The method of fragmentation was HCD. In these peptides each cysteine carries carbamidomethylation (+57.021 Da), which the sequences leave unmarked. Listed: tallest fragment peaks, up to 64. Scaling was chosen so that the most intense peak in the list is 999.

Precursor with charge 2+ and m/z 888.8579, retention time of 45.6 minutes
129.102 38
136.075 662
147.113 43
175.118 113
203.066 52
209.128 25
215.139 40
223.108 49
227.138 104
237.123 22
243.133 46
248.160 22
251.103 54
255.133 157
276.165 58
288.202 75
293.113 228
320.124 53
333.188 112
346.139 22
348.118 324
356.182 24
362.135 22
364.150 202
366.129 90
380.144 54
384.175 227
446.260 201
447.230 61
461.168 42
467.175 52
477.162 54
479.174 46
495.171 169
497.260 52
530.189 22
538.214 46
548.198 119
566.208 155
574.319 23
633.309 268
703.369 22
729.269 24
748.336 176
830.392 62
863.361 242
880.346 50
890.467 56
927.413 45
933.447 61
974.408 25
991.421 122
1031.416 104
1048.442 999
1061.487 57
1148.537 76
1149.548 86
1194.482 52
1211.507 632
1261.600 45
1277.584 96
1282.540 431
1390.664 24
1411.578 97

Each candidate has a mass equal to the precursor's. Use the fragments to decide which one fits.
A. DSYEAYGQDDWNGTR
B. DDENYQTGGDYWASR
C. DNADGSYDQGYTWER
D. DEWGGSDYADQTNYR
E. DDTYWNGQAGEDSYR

A = DSYEAYGQDDWNGTR.

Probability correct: 99%
Assigned peaks: y9 (1048.442) | imm(Y) (136.075) | y10 (1211.507) | y11 (1282.540) | b3-H2O (348.118) | y5 (633.309) | y7 (863.361) | int. YE (293.113) | int. YEA (364.150) | y6 (748.336) | b4 (495.171) | b5 (566.208) | y8 (991.421) | b5-H2O (548.198) | y1 (175.118) | y3 (333.188) | y9-NH3 (1031.416) | y12 (1411.578) | b3 (366.129) | y4 (447.230) | y2 (276.165) | int. SY (251.103) | b4-H2O (477.162) | int. SYE (380.144) | b2 (203.066) | y10-NH3 (1194.482) | a4 (467.175) | precursor-NH3(2+) (880.346) | int. SY-CO (223.108) | a5 (538.214) | b6 (729.269) | int. SYE-H2O (362.135) | int. YEA-H2O (346.139)